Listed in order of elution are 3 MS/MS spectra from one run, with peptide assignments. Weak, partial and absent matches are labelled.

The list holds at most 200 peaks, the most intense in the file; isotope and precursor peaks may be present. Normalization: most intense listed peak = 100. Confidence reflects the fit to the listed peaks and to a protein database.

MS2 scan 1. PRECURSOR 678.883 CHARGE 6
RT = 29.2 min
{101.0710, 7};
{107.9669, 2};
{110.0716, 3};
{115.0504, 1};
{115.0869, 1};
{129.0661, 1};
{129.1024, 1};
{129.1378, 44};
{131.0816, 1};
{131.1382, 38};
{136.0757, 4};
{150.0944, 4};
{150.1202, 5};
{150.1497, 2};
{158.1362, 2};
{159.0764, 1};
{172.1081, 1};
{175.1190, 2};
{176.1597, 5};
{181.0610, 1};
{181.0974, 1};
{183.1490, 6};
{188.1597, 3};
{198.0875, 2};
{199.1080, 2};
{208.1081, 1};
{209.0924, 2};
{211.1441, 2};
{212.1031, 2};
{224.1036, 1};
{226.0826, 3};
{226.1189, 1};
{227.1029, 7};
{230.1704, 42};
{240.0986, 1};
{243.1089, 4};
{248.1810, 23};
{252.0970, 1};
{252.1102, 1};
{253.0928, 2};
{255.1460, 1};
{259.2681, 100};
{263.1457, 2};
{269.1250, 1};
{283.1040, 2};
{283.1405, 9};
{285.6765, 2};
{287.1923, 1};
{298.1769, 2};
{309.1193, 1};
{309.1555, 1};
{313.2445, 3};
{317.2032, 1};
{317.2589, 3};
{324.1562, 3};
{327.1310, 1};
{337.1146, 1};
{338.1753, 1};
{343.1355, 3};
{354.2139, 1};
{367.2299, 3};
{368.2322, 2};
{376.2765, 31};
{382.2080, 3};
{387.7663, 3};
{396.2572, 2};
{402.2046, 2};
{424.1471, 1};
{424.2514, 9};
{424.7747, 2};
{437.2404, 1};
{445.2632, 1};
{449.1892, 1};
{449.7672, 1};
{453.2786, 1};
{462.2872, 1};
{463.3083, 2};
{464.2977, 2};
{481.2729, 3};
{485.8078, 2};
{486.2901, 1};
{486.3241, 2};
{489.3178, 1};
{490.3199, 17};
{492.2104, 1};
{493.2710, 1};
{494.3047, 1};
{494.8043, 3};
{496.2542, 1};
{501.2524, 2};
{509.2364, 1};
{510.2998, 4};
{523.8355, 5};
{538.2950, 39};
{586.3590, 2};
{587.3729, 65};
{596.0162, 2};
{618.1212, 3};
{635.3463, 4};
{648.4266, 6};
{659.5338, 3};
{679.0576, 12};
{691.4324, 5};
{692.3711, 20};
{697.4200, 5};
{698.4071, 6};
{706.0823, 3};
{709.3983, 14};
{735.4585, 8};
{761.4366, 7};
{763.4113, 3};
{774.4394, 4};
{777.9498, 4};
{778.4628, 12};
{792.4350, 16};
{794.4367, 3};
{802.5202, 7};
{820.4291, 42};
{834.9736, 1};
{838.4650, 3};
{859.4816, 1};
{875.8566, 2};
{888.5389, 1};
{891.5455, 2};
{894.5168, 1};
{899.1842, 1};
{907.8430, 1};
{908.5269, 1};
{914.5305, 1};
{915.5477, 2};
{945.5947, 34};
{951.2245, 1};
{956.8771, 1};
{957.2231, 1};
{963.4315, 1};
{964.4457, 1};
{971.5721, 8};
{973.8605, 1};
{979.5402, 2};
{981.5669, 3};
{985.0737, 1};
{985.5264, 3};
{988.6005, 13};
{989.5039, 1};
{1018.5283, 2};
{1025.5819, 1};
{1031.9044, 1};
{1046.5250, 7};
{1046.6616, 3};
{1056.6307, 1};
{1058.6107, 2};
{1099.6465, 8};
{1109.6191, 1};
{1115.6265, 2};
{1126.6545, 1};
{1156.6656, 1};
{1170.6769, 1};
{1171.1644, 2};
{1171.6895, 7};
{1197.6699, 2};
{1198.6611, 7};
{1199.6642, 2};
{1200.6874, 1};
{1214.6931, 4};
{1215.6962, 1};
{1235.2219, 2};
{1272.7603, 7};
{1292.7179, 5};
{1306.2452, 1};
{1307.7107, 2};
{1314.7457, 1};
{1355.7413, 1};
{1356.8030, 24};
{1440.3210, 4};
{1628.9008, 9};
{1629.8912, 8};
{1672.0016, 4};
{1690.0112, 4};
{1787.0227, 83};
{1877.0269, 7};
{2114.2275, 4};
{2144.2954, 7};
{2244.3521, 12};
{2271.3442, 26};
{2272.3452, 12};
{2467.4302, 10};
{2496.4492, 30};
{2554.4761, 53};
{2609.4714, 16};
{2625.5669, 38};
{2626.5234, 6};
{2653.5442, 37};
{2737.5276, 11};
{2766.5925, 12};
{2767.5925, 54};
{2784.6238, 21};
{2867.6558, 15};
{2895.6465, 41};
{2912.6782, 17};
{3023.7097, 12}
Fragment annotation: {"376.2765": "y1", "490.3199": "y2", "587.3729": "y3", "317.2032": "b1", "445.2632": "b2", "802.5202": "b3", "485.8078": "b5^2", "1099.6465": "b6", "1314.7457": "b8", "1672.0016": "b9", "1787.0227": "b10", "2144.2954": "b11", "2554.4761": "b15", "2653.5442": "b16", "2767.5925": "b17", "2895.6465": "b18", "3023.7097": "b19", "285.6765": "y3-17^2", "697.4200": "y4-18", "698.4071": "y4-17", "2625.5669": "a16", "2867.6558": "a18", "243.1089": "int(AGN)", "283.1405": "int(PQG)", "382.2080": "int(PQGV)", "496.2542": "int(PQGVN)", "101.0710": "imm(Q)", "230.1704": "whole tag", "129.1378": "reporter ion", "131.1382": "reporter ion"}
Proposed sequence: [TMT6plex]-SQK[TMT6plex]PAETNK[TMT6plex]N[Deamidated]K[TMT6plex]QPQGVNQQSAGNQPNK[TMT6plex] as its M+1 isotope (likely, 65%); [TMT6plex]-SQK[TMT6plex]PAETNK[TMT6plex]NK[TMT6plex]QPQGVNQQ[Deamidated]SAGNQPNK[TMT6plex] as its M+1 isotope (unlikely, 10%); something unlisted (unlikely, 25%)

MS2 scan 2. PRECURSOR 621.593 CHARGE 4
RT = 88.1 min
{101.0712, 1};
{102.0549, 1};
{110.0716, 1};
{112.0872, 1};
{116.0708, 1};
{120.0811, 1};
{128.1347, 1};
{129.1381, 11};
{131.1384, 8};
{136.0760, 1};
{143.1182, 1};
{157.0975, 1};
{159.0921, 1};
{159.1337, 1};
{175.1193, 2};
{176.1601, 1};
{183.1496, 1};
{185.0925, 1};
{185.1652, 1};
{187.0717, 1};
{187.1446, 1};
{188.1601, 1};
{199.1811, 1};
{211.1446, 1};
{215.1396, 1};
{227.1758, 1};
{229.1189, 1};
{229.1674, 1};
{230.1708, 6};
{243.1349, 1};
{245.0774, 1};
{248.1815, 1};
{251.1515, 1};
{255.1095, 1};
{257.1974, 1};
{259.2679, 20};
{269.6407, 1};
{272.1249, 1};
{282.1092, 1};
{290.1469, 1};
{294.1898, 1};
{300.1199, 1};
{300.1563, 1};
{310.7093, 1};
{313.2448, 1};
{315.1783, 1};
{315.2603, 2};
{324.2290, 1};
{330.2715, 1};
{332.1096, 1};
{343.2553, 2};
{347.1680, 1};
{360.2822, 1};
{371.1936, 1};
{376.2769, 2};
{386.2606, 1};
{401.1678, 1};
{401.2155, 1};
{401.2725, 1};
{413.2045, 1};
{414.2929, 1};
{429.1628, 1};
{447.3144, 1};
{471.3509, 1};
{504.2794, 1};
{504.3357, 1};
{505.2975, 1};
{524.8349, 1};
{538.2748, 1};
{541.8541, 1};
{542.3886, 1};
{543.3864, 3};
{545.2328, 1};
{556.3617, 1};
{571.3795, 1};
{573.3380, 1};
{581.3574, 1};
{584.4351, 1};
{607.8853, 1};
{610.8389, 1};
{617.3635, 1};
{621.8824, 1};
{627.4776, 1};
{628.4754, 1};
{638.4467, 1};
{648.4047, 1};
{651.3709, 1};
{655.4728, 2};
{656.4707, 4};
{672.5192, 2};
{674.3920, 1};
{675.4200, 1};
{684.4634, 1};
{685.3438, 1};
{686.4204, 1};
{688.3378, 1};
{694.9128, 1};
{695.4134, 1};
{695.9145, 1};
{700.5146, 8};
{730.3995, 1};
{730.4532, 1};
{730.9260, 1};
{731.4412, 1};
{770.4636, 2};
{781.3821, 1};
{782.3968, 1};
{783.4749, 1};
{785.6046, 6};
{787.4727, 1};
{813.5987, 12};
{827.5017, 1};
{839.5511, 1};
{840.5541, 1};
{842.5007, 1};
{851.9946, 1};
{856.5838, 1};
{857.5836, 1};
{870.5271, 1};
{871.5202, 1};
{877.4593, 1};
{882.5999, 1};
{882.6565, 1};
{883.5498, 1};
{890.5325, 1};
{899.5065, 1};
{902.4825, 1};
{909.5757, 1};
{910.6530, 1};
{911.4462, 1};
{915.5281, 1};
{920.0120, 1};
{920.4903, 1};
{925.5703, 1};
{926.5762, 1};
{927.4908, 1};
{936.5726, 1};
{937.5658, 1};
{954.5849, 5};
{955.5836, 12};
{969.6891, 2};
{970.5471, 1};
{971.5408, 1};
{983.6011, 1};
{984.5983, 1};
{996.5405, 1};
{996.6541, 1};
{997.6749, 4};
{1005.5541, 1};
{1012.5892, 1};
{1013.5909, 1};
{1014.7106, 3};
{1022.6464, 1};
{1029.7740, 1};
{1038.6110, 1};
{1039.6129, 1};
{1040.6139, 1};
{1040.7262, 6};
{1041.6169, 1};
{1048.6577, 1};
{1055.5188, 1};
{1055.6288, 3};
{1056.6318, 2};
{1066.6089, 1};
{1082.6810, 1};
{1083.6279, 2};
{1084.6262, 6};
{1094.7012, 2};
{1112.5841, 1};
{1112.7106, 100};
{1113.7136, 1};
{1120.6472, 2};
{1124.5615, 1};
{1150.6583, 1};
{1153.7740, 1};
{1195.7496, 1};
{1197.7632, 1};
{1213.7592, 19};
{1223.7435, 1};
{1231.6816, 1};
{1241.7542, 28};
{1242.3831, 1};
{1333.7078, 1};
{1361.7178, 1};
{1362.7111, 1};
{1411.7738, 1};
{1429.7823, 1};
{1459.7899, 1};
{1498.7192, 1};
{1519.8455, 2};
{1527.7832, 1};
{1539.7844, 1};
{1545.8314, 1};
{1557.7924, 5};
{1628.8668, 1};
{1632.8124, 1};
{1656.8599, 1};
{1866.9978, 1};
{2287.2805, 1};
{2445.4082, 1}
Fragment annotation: {"175.1193": "y1", "290.1469": "y2", "504.2794": "y4", "617.3635": "y5", "730.4532": "y6", "827.5017": "y7", "926.5762": "y8", "343.2553": "b1", "700.5146": "b2", "813.5987": "b3", "910.6530": "b4", "997.6749": "b5", "1112.7106": "b6", "1241.7542": "b7", "1557.7924": "b9", "1656.8599": "b10", "877.4593": "b11^2", "1866.9978": "b12", "447.3144": "b4-17^2", "1094.7012": "b6-18", "1223.7435": "b7-18", "1539.7844": "b9-18", "315.2603": "a1", "672.5192": "a2", "785.6046": "a3", "882.6565": "a4", "969.6891": "a5", "1213.7592": "a7", "1628.8668": "a10", "157.0975": "int(PS-28)", "183.1496": "int(LP-28)", "185.0925": "int(PS)", "187.1446": "int(IT-28)", "199.1811": "int(LL-28)", "211.1446": "int(LP)", "215.1396": "int(IT)", "227.1758": "int(LL)", "245.0774": "int(DE)", "282.1092": "int(PSD-18)", "300.1199": "int(PSD)", "324.2290": "int(PLL)", "332.1096": "int(SDE)", "413.2045": "int(LPSD)", "429.1628": "int(PSDE)", "471.3509": "int(K[TMT6plex]L)", "102.0549": "imm(E)", "112.0872": "imm(R-17)", "136.0760": "imm(Y)", "230.1708": "whole tag", "128.1347": "reporter ion", "129.1381": "reporter ion", "131.1384": "reporter ion", "1113.7136": "b6+i"}
Proposed sequence: [TMT6plex]-LK[TMT6plex]LPSDEYDVPLLITDR plus a calcium ion in place of two protons (+37.947 Da), site not determined (probable, 90%)

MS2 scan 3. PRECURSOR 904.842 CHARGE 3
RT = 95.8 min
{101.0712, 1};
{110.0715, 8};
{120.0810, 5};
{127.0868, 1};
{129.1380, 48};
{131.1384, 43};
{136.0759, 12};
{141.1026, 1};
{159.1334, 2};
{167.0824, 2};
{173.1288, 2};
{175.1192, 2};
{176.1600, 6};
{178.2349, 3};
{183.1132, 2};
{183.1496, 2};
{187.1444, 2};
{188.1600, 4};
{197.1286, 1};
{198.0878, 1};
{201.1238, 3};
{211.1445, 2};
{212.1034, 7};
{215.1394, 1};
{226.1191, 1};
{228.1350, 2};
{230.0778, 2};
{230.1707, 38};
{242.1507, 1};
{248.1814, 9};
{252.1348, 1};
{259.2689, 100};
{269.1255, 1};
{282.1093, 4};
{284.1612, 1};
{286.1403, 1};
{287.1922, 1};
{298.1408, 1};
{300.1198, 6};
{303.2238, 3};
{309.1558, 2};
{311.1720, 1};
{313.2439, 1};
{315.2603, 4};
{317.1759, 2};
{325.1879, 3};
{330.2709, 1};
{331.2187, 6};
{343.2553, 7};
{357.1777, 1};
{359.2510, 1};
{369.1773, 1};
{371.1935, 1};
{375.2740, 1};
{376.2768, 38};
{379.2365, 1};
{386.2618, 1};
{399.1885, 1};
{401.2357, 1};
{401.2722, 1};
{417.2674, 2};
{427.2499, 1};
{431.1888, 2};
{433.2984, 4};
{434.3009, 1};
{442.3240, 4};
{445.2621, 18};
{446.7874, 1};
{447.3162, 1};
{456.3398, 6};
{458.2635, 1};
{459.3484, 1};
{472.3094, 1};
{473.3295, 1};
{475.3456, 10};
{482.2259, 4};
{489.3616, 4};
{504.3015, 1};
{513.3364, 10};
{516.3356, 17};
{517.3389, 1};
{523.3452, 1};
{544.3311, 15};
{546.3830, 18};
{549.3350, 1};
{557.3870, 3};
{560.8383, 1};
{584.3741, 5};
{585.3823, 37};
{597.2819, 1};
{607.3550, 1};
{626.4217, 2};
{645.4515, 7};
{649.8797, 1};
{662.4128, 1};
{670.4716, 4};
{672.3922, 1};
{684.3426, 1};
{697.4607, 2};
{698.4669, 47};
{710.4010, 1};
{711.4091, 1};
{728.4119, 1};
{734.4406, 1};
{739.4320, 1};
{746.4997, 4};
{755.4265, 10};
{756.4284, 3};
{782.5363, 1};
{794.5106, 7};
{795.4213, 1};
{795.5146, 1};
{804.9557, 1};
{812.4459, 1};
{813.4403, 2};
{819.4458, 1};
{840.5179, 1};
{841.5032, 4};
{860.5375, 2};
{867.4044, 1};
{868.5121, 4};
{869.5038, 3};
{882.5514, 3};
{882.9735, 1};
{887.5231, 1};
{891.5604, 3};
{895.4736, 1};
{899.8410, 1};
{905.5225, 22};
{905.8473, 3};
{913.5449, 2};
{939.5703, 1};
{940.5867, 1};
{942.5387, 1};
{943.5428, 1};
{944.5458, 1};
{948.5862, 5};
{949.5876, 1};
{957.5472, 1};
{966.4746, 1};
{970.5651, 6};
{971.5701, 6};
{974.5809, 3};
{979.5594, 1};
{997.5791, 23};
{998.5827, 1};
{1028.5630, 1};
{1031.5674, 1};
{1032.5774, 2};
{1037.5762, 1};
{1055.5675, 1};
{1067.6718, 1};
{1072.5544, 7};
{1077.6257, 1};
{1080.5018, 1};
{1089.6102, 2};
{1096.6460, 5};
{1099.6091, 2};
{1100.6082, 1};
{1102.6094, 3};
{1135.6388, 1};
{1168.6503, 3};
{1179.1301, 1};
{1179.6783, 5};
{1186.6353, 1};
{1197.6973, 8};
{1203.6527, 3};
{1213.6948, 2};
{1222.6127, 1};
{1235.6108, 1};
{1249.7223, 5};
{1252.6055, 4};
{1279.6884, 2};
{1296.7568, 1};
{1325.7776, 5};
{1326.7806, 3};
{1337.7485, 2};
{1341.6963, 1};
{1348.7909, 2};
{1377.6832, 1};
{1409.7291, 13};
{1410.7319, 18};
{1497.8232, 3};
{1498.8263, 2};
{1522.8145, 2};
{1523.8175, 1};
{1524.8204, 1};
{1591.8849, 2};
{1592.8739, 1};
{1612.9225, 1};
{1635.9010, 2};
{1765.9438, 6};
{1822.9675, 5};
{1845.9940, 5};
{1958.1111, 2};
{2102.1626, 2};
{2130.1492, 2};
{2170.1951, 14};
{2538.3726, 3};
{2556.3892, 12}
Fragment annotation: {"376.2768": "y1", "513.3364": "y2", "584.3741": "y3", "697.4607": "y4", "794.5106": "y5", "891.5604": "y6", "948.5862": "y7", "1077.6257": "y8", "1497.8232": "y12", "1958.1111": "y16", "979.5594": "y16^2", "331.2187": "b1", "445.2621": "b2", "544.3311": "b3", "755.4265": "b5", "868.5121": "b6", "1031.5674": "b7", "1102.6094": "b8", "1409.7291": "b11", "1522.8145": "b12", "1635.9010": "b13", "359.2510": "y1-17", "427.2499": "b2-18", "1197.6973": "b9-18", "303.2238": "a1", "417.2674": "a2", "516.3356": "a3", "840.5179": "a6", "242.1507": "int(AIG)", "252.1348": "int(GPP)", "311.1720": "int(NVP)", "325.1879": "int(PNI)", "379.2365": "int(PPLA)", "110.0715": "imm(H)", "136.0759": "imm(Y)", "230.1707": "whole tag", "129.1380": "reporter ion", "131.1384": "reporter ion", "517.3389": "a3+i", "756.4284": "b5+i", "795.5146": "y5+i", "949.5876": "y7+i", "1410.7319": "b11+i", "1498.8263": "y12+i", "1523.8175": "b12+i", "1524.8204": "b12+2i"}
Proposed sequence: [TMT6plex]-TNVPNIYAIGDIIEGPPLAHK[TMT6plex] + a sodium ion in place of a proton (+21.982 Da) (site open) (probable, 90%)

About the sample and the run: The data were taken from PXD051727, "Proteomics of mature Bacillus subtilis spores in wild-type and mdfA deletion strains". The sample analysed here came from Bacillus subtilis PY79. Sample conditions: strain: PY79; material: mature spores; extract: high pH reversed-phase peptide fraction; fraction: 5. Digestion enzyme: trypsin. The peptides were measured on Orbitrap Fusion.